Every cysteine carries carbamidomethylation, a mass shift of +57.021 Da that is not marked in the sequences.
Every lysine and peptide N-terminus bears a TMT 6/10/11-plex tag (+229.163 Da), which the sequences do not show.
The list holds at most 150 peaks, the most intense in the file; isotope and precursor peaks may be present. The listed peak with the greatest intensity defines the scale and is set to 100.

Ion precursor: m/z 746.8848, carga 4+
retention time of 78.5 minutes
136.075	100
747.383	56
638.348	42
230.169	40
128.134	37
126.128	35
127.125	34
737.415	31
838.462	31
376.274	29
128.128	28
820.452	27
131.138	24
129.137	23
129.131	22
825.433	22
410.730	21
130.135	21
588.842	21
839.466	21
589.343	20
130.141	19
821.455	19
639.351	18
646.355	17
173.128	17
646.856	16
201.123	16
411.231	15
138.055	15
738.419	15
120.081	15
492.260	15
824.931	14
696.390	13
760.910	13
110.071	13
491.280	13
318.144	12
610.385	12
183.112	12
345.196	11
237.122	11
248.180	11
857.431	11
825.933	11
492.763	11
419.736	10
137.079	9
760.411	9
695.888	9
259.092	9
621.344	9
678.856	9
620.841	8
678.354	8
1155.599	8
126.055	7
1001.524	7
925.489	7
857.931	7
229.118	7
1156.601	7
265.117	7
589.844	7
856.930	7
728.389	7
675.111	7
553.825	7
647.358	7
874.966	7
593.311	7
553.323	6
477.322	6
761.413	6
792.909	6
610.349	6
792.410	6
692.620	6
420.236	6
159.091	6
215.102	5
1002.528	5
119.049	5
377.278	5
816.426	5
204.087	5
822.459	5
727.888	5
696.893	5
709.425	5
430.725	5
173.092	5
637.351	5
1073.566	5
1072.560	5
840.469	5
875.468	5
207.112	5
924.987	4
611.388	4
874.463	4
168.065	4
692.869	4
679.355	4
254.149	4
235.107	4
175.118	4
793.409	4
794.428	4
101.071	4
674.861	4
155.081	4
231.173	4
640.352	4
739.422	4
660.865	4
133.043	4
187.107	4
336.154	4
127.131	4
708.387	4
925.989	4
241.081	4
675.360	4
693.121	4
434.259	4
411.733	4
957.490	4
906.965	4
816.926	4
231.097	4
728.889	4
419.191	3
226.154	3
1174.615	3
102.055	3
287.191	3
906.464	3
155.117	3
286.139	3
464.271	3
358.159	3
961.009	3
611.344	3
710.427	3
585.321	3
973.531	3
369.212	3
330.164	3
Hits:
* GFGFVTYATVEEVDAAM(ox)NARPHK, probability 0.99
Modified residues: oxidation on M17; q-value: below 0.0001; Organism: Mus musculus
Peak annotations:
102.055  Imm-E
110.071  Imm-H
120.081  Imm-F
126.128  tag reporter
127.125  tag reporter
127.131  tag reporter
128.128  tag reporter
128.134  tag reporter
129.131  tag reporter
129.137  tag reporter
130.135  tag reporter
130.141  tag reporter
131.138  tag reporter
136.075  Imm-Y
137.079  Imm-Y 13C
230.169  cleaved tag
231.173  cleaved tag 13C
286.139  int. VDA
287.191  b(1)
318.144  int. TYA-18
330.164  int. TVE
336.154  int. TYA
358.159  int. VEE
376.274  y(1)
377.278  y(1) 13C
434.259  b(2)
491.280  b(3)
553.323  y(8)-64(2+)
553.825  y(8)-64(2+) 13C
585.321  y(8)(2+)
588.842  y(9)-64(2+)
589.343  y(9)-64(2+) 13C
589.844  y(9)-64(2+) 13C2
610.349  a(4)
610.385  y(3)
611.388  y(3) 13C
620.841  y(9)(2+)
621.344  y(9)(2+) 13C
638.348  b(4)
639.351  b(4) 13C
640.352  b(4) 13C2
646.355  y(10)-64(2+)
646.856  y(10)-64(2+) 13C
647.358  y(10)-64(2+) 13C2
678.354  y(10)(2+)
678.856  y(10)(2+) 13C
679.355  y(10)(2+) 13C2
695.888  y(11)-64(2+)
696.390  y(11)-64(2+) 13C
696.893  y(11)-64(2+) 13C2
709.425  a(5)
710.427  a(5) 13C
727.888  y(11)(2+)
728.389  y(11)(2+) 13C
728.889  y(11)(2+) 13C2
737.415  b(5)
738.419  b(5) 13C
739.422  b(5) 13C2
760.411  y(12)-64(2+)
760.910  y(12)-64(2+) 13C
761.413  y(12)-64(2+) 13C2
792.410  y(12)(2+)
792.909  y(12)(2+) 13C
793.409  y(12)(2+) 13C2
820.452  b(6)-18
821.455  b(6)-18 13C
822.459  b(6)-18 13C2
824.931  y(13)-64(2+)
825.433  y(13)-64(2+) 13C
825.933  y(13)-64(2+) 13C2
838.462  b(6)
839.466  b(6) 13C
840.469  b(6) 13C2
856.930  y(13)(2+)
857.431  y(13)(2+) 13C
857.931  y(13)(2+) 13C2
874.463  y(14)-64(2+)
874.966  y(14)-64(2+) 13C
875.468  y(14)-64(2+) 13C2
906.464  y(14)(2+)
906.965  y(14)(2+) 13C
973.531  a(7)
1001.524  b(7)
1002.528  b(7) 13C
1072.560  b(8)
1073.566  b(8) 13C
1155.599  b(9)-18
1156.601  b(9)-18 13C

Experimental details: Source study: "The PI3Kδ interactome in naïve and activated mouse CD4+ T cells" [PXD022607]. This one is from Mus musculus. Conditions of this sample: material: CD4+ T cell blasts; extract: streptavidin affinity purification; mixed: p110δ-AviTag vs control pull-down, unstimulated vs TCR-stimulated. The digestion used trypsin. The mass spectrometer used was Q Exactive Plus, with HCD as the fragmentation method.